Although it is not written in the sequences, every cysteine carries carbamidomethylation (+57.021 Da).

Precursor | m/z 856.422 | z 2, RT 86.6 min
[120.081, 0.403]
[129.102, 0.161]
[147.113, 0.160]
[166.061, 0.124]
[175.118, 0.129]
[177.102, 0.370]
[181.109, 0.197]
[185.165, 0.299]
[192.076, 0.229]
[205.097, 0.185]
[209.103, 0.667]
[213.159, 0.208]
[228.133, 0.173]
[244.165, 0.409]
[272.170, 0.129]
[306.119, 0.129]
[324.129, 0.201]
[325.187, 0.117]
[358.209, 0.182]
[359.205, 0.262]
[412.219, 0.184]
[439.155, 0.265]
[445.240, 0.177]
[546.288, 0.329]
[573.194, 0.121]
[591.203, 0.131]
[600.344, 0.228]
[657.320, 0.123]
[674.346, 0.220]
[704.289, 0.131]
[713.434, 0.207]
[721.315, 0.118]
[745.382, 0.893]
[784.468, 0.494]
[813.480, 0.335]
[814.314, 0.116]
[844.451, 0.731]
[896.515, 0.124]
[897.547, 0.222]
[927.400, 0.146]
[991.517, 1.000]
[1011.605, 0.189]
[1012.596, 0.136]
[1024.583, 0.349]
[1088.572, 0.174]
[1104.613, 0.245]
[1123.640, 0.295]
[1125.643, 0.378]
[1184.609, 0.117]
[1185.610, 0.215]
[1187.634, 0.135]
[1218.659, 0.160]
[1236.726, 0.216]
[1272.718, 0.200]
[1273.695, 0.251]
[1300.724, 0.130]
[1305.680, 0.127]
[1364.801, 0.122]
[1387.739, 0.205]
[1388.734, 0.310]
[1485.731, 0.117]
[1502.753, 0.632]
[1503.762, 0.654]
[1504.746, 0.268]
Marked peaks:
147.113 → y1 +K
244.165 → y2 +P
358.209 → y3 +N
445.240 → y4 +S
546.288 → y5 +T
674.346 → y6 +Q
745.382 → y7 +A
844.451 → y8 +V
991.517 → y9 +F
1104.613 → y10 +L
1305.680 → y12 +SN
205.097 → b2 +GF
721.315 → b7
129.102 → y1-18
657.320 → y6-17
591.203 → b6-17
704.289 → b7-17
177.102 → a2
120.081 → F immonium
Matches:
  GFSDSNLFVAQTSNPK, firm
Chemical formula: C75H114N20O26
Theoretical neutral mass: 1710.8213 Da
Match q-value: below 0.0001
From protein: Uncharacterized protein (MEDL_28422, A0A8S3SC85)
Position in protein: 295-310
Protein's organism: Mytilus edulis
Precursor neutral mass: 1710.829 Da

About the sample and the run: Taxonomy: Mytilus edulis. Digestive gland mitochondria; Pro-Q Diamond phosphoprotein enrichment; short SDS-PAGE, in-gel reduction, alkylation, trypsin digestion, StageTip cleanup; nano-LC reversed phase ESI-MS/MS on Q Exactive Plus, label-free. Protease for the digest: trypsin.